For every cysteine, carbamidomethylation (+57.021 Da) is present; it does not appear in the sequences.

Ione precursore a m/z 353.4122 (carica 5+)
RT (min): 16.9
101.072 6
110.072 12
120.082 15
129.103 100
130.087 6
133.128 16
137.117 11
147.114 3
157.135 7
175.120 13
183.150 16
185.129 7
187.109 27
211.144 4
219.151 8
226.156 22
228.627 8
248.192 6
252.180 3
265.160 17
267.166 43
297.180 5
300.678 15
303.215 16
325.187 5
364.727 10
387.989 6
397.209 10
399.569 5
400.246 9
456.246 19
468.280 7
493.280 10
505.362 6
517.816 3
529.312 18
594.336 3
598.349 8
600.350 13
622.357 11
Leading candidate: DVKPKPIADAKAPEKR
P(correct): 0.99
Modifications: none | Elemental formula: C78H135N23O23 | Monoisotopic mass: 1762.0101 Da | Precursor error: +8.2 ppm | Matched intensity: 42% | From protein: Microtubule-associated protein 4 (MAP4, P27816) | Location: 770-785 | Taxon: Homo sapiens | Observed mass: 1762.025 Da
Assigned peaks:
y1: 175.120
y2: 303.215
y4: 529.312
y4(2+): 265.160
y5: 600.350
y5(2+): 300.678
y6(2+): 364.727
y7(2+): 400.246
y7(3+): 267.166
y9(2+): 493.280
y11(2+): 598.349
b3-18: 325.187
a2: 187.109
int. PIAD: 397.209
int. PKPIAD: 622.357

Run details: Sampled organism(s): Homo sapiens. Sample conditions: extract: whole proteome; method: triplex SILAC (light/medium/heavy), basic reversed-phase fractionation, Q Exactive; silac mix: light DMSO, medium lenalidomide 1 uM, heavy lenalidomide 10 uM; fraction: 21. Proteolysis: trypsin. Fragmentation was done with HCD.